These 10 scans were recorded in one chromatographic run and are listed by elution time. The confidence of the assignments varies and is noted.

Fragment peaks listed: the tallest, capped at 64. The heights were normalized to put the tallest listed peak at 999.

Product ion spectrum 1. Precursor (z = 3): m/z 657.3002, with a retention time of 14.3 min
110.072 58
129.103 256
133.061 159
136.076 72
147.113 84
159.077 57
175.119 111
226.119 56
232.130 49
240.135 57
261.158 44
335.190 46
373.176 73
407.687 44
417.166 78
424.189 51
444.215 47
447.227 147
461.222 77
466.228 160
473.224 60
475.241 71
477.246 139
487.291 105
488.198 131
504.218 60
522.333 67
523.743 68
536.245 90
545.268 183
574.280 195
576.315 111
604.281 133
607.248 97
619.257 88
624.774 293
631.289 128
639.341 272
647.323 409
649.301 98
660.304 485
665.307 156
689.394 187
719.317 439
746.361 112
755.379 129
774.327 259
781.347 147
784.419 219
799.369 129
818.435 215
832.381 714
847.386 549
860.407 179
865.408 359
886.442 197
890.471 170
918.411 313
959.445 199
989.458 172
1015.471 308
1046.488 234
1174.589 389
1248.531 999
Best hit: SAEKGTGSNVDSDVAMSTVN with an M+1 precursor [0.90]
Calculated monoisotopic mass: 1967.8742 Da
Fragment annotation:
ion	m/z
y1	133.061
y2	232.130
b2	159.077
b6	574.280
b9	832.381
b10++	466.228
b11	1046.488
b11++	523.743
b13	1248.531
b13++	624.774
y6-H2O	604.281
b9-H2O++	407.687
b14-H2O++	665.307
int. SDVA	373.176
int. VDSD	417.166

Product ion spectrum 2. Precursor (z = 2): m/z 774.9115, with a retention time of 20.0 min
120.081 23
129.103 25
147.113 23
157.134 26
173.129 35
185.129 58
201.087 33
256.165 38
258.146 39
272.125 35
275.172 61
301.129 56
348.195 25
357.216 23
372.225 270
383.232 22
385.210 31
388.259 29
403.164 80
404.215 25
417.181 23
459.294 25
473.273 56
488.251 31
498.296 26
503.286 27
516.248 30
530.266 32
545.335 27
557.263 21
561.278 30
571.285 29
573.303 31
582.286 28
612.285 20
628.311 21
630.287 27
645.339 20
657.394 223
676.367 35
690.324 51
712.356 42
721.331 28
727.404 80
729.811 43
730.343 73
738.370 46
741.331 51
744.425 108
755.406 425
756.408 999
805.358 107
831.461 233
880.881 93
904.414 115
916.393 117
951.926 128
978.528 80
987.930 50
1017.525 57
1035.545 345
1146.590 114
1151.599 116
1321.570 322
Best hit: ALAEQGFSSPTAIQK with an M+1 precursor [0.99]
Calculated monoisotopic mass: 1546.7991 Da
Fragment annotation:
ion	m/z
y1	147.113
y2	275.172
y3	388.259
y4	459.294
y6	657.394
y7	744.425
y8	831.461
y9	978.528
y10	1035.545
b2	185.129
b3	256.165
b4	385.210
y1-H2O	129.103
y2-NH3	258.146
y7-NH3	727.404
y11-NH3	1146.590
y11-H2O++	573.303
a2	157.134
a4	357.216
int. SSP	272.125
int. PTAI	383.232
immonium F	120.081

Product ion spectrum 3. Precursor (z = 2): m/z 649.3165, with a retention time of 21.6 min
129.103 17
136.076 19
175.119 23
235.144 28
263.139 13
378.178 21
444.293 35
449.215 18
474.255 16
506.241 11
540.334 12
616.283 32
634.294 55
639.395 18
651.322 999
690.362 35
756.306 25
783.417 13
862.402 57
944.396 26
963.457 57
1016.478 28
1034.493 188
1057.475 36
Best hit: YVATGDMDGVIR with an M+1 precursor [0.99]
Calculated monoisotopic mass: 1295.6180 Da
Fragment annotation:
ion	m/z
y1	175.119
y4	444.293
y6	690.362
y8	862.402
y9	963.457
y10	1034.493
b2	263.139
y10-H2O	1016.478
a2	235.144
immonium Y	136.076

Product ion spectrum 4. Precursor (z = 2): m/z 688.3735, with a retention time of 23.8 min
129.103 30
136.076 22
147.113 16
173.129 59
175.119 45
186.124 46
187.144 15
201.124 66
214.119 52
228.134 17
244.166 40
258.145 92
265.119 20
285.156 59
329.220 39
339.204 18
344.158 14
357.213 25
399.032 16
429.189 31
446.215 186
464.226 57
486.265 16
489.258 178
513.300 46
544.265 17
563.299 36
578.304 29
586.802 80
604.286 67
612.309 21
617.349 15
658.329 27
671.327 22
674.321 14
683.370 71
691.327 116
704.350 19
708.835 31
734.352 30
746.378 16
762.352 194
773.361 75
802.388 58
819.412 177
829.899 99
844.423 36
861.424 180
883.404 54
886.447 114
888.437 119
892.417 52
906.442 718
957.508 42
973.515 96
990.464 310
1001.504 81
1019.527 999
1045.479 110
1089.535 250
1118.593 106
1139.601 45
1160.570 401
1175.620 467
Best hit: SLGVLSQQVW[Oxidation]SR [0.75]; alternatively anything else [0.25]
Fragment annotation:
ion	m/z
y1	175.119
y3	464.226
y4	563.299
y6	819.412
y7	906.442
y8	1019.527
y9	1118.593
y10	1175.620
b2	201.124
b3	258.145
b4	357.213
y3-H2O	446.215
y5-NH3	674.321
y6-NH3	802.388
y7-H2O	888.437
b4-H2O	339.204
a2	173.129
a4	329.220
int. QV	228.134
int. SQQ	344.158

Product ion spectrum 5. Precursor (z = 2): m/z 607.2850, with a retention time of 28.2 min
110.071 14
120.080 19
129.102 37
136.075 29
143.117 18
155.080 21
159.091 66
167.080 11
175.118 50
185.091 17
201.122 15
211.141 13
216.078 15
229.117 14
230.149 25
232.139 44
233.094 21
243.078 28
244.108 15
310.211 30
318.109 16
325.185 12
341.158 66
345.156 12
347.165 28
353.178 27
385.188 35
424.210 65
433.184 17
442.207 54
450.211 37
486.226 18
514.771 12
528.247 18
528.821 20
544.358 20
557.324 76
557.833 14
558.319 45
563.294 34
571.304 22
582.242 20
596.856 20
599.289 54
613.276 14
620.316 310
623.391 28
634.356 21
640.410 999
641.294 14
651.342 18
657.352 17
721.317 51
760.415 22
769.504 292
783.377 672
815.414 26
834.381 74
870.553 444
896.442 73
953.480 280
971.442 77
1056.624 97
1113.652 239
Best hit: EMGIYGLC[Propionamide]TR [0.75]; alternatively anything else [0.25]
Fragment annotation:
ion	m/z
y1	175.118
y3	450.211
y4	563.294
y5	620.316
y6	783.377
y8	953.480
b3	318.109
y3-NH3	433.184
b2-H2O	243.078
a2	233.094
int. GLC[Propionamide]	345.156
immonium Y	136.075

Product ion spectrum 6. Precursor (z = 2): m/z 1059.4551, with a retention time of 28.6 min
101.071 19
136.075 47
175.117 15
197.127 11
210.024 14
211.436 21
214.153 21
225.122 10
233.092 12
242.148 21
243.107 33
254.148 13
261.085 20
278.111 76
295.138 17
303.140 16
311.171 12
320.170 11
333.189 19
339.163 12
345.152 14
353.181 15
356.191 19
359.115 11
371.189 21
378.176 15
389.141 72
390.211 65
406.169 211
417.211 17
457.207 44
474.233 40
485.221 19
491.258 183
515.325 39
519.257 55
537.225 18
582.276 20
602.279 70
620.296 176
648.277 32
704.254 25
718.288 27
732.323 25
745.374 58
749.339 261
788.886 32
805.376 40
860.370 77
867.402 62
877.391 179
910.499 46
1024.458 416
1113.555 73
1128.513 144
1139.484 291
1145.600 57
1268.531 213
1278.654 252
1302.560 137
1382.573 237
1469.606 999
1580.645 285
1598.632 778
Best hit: YNQLESNEDFQEETGWK with an M+1 precursor [0.99]
Calculated monoisotopic mass: 2115.9021 Da
Fragment annotation:
ion	m/z
y2	333.189
y3	390.211
y4	491.258
y5	620.296
y6	749.339
y7	877.391
y8	1024.458
y9	1139.484
y10	1268.531
y11	1382.573
y12	1469.606
y13	1598.632
b2	278.111
b3	406.169
b4	519.257
y4-NH3	474.233
y5-H2O	602.279
y7-NH3	860.370
y13-H2O	1580.645
b2-NH3	261.085
b3-NH3	389.141
b6-NH3	718.288
a3	378.176
int. QL-CO	214.153
int. QL	242.148
int. NQ	243.107
int. TGW	345.152
int. QLE-H2O	353.181
int. NQL	356.191
int. NED	359.115
int. QLE	371.189
immonium Q	101.071
immonium Y	136.075

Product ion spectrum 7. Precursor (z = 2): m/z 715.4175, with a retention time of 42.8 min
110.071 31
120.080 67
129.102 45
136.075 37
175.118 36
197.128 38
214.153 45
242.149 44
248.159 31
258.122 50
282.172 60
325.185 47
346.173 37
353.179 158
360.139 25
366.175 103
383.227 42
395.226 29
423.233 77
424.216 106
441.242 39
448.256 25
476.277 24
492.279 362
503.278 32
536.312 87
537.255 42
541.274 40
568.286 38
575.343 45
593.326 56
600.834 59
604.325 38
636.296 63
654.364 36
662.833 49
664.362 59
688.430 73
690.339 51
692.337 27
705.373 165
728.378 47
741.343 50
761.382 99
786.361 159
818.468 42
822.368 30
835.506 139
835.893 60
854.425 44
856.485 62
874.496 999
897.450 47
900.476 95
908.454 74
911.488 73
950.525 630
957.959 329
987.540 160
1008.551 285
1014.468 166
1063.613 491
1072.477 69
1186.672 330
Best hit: QLGAAIPLATPFTK with an M+2 precursor [0.99]
Calculated monoisotopic mass: 1426.8184 Da
Fragment annotation:
ion	m/z
y2	248.159
y3	395.226
y4	492.279
y5	593.326
y6	664.362
y8	874.496
y12	1186.672
b2	242.149
b5	441.242
b9	835.506
y1-H2O	129.102
y8-H2O	856.485
b4-NH3	353.179
b5-H2O	423.233
b5-NH3	424.216
b6-H2O	536.312
b9-NH3	818.468
a2	214.153
int. TPF	346.173
int. PLAT	383.227
immonium F	120.080

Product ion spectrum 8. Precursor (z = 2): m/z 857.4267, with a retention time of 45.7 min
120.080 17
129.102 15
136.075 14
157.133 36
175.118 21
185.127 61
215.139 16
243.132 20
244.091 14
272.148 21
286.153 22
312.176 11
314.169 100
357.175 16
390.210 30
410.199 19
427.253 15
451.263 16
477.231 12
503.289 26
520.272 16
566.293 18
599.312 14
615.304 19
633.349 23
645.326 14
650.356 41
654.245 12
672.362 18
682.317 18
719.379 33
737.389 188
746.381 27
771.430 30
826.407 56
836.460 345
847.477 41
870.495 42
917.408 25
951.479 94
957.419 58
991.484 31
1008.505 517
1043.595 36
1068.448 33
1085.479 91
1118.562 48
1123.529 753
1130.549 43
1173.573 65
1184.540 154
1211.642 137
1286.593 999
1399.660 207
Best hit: ALELYDGDVSFLTNR with an M+1 precursor [0.99]
Calculated monoisotopic mass: 1711.8417 Da
Fragment annotation:
ion	m/z
y1	175.118
y3	390.210
y4	503.289
y5	650.356
y6	737.389
y7	836.460
y8	951.479
y9	1008.505
y10	1123.529
y11	1286.593
b2	185.127
b3	314.169
b4	427.253
y6-H2O	719.379
y9-NH3	991.484
a2	157.133
int. LT	215.139
int. LE	243.132
immonium F	120.080
immonium Y	136.075

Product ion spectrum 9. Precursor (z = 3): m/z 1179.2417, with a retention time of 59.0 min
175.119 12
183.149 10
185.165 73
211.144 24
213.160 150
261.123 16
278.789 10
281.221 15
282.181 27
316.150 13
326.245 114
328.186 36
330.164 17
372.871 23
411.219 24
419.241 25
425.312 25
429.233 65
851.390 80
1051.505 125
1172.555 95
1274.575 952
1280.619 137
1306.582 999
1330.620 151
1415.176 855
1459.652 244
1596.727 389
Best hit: LVLVDTPLAPYFSENLTHEDLDEM[Oxidation]NIEIMR with an M+2 precursor [0.55]; alternatively anything else [0.45]
Fragment annotation:
ion	m/z
y1	175.119
y3	419.241
y8	1051.505
y21++	1306.582
b2	213.160
b3	326.245
b4	425.312
y13-CH4SO	1596.727
a2	185.165
int. PLA	282.181
int. VDT	316.150
int. LVD	328.186
int. LVDT	429.233

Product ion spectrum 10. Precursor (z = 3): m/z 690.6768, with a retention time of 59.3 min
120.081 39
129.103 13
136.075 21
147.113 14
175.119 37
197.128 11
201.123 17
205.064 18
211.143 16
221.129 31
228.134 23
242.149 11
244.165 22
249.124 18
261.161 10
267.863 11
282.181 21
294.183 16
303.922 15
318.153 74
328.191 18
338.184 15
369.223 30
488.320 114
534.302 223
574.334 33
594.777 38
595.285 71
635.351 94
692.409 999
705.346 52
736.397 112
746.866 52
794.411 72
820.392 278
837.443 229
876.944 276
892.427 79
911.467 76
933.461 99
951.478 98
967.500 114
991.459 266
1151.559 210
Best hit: M[Oxidation]GLLFIYDLETTTPVYR, carrying a sodium ion in place of a proton (+21.982 Da) at an undetermined site [0.90]
Fragment annotation:
ion	m/z
y1	175.119
y2	338.184
y4	534.302
y5	635.351
y6	736.397
y7	837.443
y12++	746.866
y13++	820.392
y14++	876.944
b2	205.064
b3	318.153
b8	991.459
int. PV	197.128
int. LF	261.161
immonium F	120.081
immonium Y	136.075

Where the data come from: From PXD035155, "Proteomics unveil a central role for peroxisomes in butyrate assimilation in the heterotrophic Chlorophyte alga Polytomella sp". This one is from Polytomella sp. SAG 198.80. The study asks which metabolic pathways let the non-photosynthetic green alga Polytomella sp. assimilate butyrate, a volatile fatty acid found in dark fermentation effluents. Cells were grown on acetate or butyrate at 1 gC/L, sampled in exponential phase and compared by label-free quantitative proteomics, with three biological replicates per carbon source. Conditions of this sample: strain: SAG 198.80; material: cells; medium: HAP medium with acetate (1 gC/L); time: exponential growth phase. Enzymatic digestion was performed using trypsin. MS/MS acquired on Q Exactive HF.